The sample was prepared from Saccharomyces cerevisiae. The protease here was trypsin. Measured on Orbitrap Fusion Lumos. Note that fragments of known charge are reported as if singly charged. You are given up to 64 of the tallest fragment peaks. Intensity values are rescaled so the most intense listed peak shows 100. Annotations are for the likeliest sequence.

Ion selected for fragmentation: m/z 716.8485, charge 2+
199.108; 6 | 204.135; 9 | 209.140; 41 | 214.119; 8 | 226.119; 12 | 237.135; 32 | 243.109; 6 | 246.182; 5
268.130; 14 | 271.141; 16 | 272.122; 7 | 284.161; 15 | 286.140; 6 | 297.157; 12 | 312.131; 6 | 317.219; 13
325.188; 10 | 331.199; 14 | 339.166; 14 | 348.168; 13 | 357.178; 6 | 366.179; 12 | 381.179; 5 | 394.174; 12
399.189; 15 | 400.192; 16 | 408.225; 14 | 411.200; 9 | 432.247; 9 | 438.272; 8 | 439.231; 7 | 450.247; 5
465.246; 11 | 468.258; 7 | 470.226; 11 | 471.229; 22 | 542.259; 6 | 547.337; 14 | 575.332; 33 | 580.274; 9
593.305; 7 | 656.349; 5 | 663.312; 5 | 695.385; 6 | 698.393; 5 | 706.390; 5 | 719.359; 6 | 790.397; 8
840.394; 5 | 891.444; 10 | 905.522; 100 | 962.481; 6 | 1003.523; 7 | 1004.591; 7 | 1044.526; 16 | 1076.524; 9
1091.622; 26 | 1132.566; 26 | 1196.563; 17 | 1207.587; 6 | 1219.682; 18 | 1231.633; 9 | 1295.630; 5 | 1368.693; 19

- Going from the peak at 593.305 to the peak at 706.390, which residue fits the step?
  The gap is 113.085, which matches leucine or isoleucine (L/I), residue mass 113.084.

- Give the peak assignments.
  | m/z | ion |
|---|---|
| 204.135 | y2 +GK |
| 408.225 | y4 +GF |
| 580.274 | y6 +GD |
| 840.394 | y8 +LM[Oxidation] |
| 1196.563 | y11 +EVQ |
| 1295.630 | y12 +V |
| 237.135 | b2 +HV |
| 366.179 | b3 +E |
| 465.246 | b4 +V |
| 593.305 | b5 +Q |
| 706.390 | b6 +L |
| 663.312 | y7-CH4SO |
| 1003.523 | y10-CH4SO |
| 1132.566 | y11-CH4SO |
| 1231.633 | y12-CH4SO |
| 348.168 | b3-H2O |
| 209.140 | a2 |
| 339.166 | int EVQ-H2O |
| 357.178 | int EVQ |

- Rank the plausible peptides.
  HVEVQLM[Oxidation]GDGFGK
How sure: 99%